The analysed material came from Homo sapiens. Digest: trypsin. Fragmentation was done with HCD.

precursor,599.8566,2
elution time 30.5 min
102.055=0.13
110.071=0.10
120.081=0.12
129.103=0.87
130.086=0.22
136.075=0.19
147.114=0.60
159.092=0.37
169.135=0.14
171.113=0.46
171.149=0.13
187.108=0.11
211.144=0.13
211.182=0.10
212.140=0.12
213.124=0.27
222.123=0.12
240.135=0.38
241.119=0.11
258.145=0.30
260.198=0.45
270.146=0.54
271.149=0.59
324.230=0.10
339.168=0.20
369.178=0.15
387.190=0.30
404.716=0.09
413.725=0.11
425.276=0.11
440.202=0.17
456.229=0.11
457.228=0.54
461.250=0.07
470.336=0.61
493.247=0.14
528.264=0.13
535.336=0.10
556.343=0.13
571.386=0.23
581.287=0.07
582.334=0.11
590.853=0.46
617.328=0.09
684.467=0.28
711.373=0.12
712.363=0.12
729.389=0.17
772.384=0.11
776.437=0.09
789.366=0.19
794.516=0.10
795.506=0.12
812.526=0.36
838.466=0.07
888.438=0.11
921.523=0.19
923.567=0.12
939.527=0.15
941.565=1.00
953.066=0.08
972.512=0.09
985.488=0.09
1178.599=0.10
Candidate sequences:
  [Acetyl]-SKEQLTPLIK, 99%
Monoisotopic mass: 1197.6969 Da | Explained intensity: 56% | Bonds covered: 9 of 9 | Source protein: Apolipoprotein A-II (APOA2, P02652) | Organism: Homo sapiens | Measured neutral mass: 1197.699 Da | Order not fixed by the main ion series: none
Fragment matches:
102.055=0.13 [a1]
110.071=0.10 [?]
120.081=0.12 [?]
129.103=0.87 [y1-H2O]
130.086=0.22 [y1-NH3]
136.075=0.19 [?]
147.114=0.60 [y1]
159.092=0.37 [?]
169.135=0.14 [?]
171.113=0.46 [?]
171.149=0.13 [?]
187.108=0.11 [?]
211.144=0.13 [int PL]
211.182=0.10 [?]
212.140=0.12 [?]
213.124=0.27 [?]
222.123=0.12 [?]
240.135=0.38 [b2-H2O]
241.119=0.11 [b2-NH3]
258.145=0.30 [b2]
260.198=0.45 [y2]
270.146=0.54 [?]
271.149=0.59 [?]
324.230=0.10 [int PLI]
339.168=0.20 [?]
369.178=0.15 [b3-H2O]
387.190=0.30 [b3]
404.716=0.09 [b7-H2O²⁺]
413.725=0.11 [b7²⁺]
425.276=0.11 [int LTPL]
440.202=0.17 [?]
456.229=0.11 [?]
457.228=0.54 [?]
461.250=0.07 [b8-H2O²⁺]
470.336=0.61 [y4]
493.247=0.14 [?]
528.264=0.13 [?]
535.336=0.10 [y9²⁺]
556.343=0.13 [?]
571.386=0.23 [y5]
581.287=0.07 [?]
582.334=0.11 [?]
590.853=0.46 [p-H2O²⁺]
617.328=0.09 [?]
684.467=0.28 [y6]
711.373=0.12 [b6-H2O]
712.363=0.12 [b6-NH3]
729.389=0.17 [b6]
772.384=0.11 [?]
776.437=0.09 [?]
789.366=0.19 [?]
794.516=0.10 [y7-H2O]
795.506=0.12 [y7-NH3]
812.526=0.36 [y7]
838.466=0.07 [?]
888.438=0.11 [?]
921.523=0.19 [?]
923.567=0.12 [y8-H2O]
939.527=0.15 [b8]
941.565=1.00 [y8]
953.066=0.08 [?]
972.512=0.09 [?]
985.488=0.09 [?]
1178.599=0.10 [?]